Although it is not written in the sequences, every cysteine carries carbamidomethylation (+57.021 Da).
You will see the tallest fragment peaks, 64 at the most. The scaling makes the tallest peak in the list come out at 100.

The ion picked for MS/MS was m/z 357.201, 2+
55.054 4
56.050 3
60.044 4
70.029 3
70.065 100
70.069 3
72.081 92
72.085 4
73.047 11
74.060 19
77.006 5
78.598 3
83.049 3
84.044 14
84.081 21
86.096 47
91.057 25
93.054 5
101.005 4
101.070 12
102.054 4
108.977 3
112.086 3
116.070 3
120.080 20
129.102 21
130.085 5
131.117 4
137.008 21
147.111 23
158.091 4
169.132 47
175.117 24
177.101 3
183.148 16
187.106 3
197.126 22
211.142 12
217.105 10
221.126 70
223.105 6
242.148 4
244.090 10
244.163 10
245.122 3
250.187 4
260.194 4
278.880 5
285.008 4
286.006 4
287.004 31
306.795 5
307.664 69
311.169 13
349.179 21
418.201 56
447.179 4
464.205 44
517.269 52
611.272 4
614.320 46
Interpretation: VPAPSSR
P(correct): 85%
Also possible: -
PTMs: none | Calculated mass: 712.3868 Da | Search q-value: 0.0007 | From protein: Uncharacterized protein (A0A5F8APB7) | Organism: Macaca mulatta | Neutral mass: 712.387 Da
Fragment assignments:
* 60.044 = imm S
* 70.065 = imm P
* 72.081 = imm V
* 112.086 = imm R-17
* 158.091 = y1-17
* 169.132 = a2
* 175.117 = y1
* 197.126 = b2
* 245.122 = y2-17
* 307.664 = y6(2+)
* 349.179 = y3
* 517.269 = y5
* 614.320 = y6

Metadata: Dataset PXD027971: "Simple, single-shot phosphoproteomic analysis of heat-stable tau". Species listed for the study: Macaca mulatta and Rattus norvegicus. Digested with trypsin. MS instrument: Q Exactive.